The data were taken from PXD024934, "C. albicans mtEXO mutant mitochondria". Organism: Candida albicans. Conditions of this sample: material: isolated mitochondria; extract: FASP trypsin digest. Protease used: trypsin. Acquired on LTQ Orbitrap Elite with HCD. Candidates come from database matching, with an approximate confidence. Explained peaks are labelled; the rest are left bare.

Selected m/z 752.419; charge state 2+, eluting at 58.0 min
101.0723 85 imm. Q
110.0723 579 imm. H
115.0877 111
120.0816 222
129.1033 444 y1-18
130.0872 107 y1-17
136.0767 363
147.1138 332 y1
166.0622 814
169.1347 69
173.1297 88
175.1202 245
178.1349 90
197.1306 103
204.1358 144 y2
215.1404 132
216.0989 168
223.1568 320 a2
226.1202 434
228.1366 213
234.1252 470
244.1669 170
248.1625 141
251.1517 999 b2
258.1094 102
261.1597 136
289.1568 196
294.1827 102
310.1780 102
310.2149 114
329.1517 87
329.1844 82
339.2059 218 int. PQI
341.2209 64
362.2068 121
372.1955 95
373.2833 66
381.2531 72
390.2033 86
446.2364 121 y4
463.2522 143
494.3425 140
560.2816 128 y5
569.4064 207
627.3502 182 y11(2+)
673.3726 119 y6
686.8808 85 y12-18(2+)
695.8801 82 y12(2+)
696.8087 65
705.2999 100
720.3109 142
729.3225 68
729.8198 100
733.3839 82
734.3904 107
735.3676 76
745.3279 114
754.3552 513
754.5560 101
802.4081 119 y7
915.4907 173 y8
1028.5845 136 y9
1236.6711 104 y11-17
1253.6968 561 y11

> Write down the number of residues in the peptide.
It has 13 residues.

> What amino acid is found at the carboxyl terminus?
K, lysine.

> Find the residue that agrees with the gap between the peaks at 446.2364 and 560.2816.
Gap: 114.0452 | Match: asparagine (N) | Residue mass: 114.0429

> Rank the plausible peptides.
IHPQIIELNNQGK, probability 0.99

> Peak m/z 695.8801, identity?
The ion y12(2+) accounts for m/z 695.8801: the last 12 residues (HPQIIELNNQGK), charge 2+.

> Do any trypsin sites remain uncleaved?
There are none.

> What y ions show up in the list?
y1, y2, y4, y5, y6, y7, y8, y9, y11 and y12.